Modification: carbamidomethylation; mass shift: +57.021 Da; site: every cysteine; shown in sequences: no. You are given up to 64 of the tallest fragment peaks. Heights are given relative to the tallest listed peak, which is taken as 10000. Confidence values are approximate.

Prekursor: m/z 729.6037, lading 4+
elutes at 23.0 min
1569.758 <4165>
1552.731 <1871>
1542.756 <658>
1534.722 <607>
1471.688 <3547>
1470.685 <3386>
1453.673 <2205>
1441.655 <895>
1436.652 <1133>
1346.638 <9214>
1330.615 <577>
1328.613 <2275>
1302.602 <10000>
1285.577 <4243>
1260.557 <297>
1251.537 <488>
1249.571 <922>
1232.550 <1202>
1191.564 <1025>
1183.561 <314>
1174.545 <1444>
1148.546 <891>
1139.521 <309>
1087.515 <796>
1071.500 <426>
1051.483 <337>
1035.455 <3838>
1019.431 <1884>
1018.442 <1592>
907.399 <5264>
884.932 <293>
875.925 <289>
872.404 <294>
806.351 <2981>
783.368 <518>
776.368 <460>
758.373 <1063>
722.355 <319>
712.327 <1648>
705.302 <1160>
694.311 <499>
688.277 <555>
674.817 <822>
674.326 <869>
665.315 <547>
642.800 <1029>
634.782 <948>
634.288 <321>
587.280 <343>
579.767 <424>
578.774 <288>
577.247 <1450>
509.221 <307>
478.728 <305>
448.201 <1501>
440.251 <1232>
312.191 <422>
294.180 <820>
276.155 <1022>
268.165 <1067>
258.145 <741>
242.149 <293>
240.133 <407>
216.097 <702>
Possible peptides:
1) RKQETDNTNSQPAVPTIQTTQEGDEK: very strong, 99%
Modified residues: none; Explained intensity: 82%; Protein match: Transcription factor Iwr1 domain-containing protein (SMACR_07072, A0A8S8ZN71); Species: Sordaria macrospora; Order not fixed by the main ion series: R1-D6, N7-N9, P12-A13, G23-D24, E25-K26
Ions assigned:
1302.602 → b11
1346.638 → y12
907.399 → y8
1285.577 → b11-NH3
1569.758 → b14
1035.455 → y9
1471.688 → b13 iso1
1470.685 → b13
806.351 → y7
1328.613 → y12-H2O
1453.673 → b13-NH3
1552.731 → b14-NH3
1018.442 → y9-NH3
448.201 → y4
577.247 → y5
1174.545 → b10
440.251 → internal PTIQ
1232.550 → y11-NH3
705.302 → y6
268.165 → internal PAV
758.373 → b6
642.800 → b11-H2O^2
276.155 → y2
1249.571 → y11
1148.546 → y10
294.180 → internal PTI-H2O
1087.515 → b9
258.145 → y2-H2O
216.097 → internal NT
688.277 → y6-NH3
665.315 → y12-NH3^2
776.368 → b14-H2O^2
312.191 → internal PTI
509.221 → y9-H2O^2
478.728 → b8-NH3^2
242.149 → internal IQ
875.925 → b16-NH3^2
578.774 → b10-H2O^2

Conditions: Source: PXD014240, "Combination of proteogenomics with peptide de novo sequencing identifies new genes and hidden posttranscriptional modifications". Source species: Sordaria macrospora. Sample conditions: strain: R19027 (wild type); genotype: wild type; genome: PRJNA391581; material: mycelium; time: 7 days; medium: BMM liquid medium; method: trypsin digestion, pH 8. Protein digestion was performed with trypsin.